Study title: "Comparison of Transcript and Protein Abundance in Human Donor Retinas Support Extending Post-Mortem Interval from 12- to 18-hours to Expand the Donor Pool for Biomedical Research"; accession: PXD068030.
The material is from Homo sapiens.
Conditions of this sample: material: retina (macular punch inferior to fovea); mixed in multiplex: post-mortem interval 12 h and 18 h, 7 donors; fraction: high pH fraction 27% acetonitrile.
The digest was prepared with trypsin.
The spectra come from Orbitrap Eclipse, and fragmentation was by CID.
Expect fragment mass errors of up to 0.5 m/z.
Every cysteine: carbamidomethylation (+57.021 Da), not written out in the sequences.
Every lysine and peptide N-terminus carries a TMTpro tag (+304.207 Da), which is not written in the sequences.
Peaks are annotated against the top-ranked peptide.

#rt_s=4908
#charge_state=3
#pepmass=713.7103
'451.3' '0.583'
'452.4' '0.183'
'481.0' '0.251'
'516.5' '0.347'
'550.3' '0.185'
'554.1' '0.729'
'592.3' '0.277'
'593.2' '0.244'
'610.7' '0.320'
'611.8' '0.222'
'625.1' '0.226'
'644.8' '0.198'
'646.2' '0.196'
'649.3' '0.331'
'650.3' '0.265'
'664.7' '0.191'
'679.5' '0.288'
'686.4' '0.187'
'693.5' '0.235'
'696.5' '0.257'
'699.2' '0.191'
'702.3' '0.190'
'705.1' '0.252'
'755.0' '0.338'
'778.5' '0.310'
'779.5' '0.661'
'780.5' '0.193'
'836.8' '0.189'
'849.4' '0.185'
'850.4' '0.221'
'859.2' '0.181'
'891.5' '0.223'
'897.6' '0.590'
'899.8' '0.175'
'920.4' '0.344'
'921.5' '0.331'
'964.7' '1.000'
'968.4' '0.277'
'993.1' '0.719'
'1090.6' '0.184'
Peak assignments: y9+ = 920.4, y6+ = 649.3, b9++ = 610.7, b4+ = 778.5, y5+ = 592.3, y13++ = 625.1, b5+ = 891.5, b10++ = 646.2, y7-H2O+ = 702.3, y8+ = 849.4, y16+++ = 550.3, y11+ = 1090.6, b15++ = 899.8
Call: SVTWISAGLAEAGHLEGH (0.90)
PTMs: only the fixed ones | Theoretical neutral mass: 2138.1081 Da | Backbone bonds with an ion: 9 of 17 | From protein: F-box only protein 22 (FBXO22, Q8NEZ5) | Taxon: Homo sapiens | Peptide ends: one end was not made by the enzyme